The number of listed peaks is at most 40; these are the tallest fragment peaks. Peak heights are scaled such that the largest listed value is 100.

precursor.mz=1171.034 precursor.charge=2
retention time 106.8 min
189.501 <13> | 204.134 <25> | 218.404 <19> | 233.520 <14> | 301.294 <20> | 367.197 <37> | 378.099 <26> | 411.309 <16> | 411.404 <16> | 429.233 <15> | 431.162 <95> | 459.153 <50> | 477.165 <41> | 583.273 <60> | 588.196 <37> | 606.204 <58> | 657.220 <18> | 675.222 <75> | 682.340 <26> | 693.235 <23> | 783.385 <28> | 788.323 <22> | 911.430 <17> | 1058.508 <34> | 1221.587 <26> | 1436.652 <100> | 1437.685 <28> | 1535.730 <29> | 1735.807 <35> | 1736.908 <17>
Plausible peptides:
1. EPC(+47.98)VESLVSQYFQTVTDYGK	highly likely, 85%
2. anything else	less likely, 15%
Formula: C102H153N23O38S; Calculated mass: 2340.0468 Da; Share of listed intensity explained: 72%; Cleavages seen: 14 of 19; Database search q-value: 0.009; Protein: Apolipoprotein A-II (APOA2, P02652); Precursor neutral mass: 2340.053 Da; Residues the ladder does not order: E1-C3, S9-Q10, T16-D17, G19-K20
Explained peaks: 204.134 y(2), 367.197 y(3), 378.099 b(3), 429.233 int VESL, 459.153 b(4)-H2O, 477.165 b(4), 583.273 y(5), 588.196 b(5)-H2O, 606.204 b(5), 675.222 b(6)-H2O, 682.340 y(6), 693.235 b(6), 783.385 y(7), 788.323 b(7)-H2O, 911.430 y(8), 1058.508 y(9), 1221.587 y(10), 1436.652 y(12), 1535.730 y(13)

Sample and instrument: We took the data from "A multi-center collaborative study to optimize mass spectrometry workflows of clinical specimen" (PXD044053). The origin of the sample is Homo sapiens. Round-robin benchmarking of clinical proteomics workflows: six laboratories analysed the same pooled human plasma and cerebrospinal fluid samples with their own best-practice sample preparation and LC-MS setups, in two rounds before and after sharing protocols. Workflows were compared for identifications, data completeness, retention time and quantitative precision, and inter-laboratory reproducibility. Proteins were cut into peptides with trypsin. Frag. method: HCD.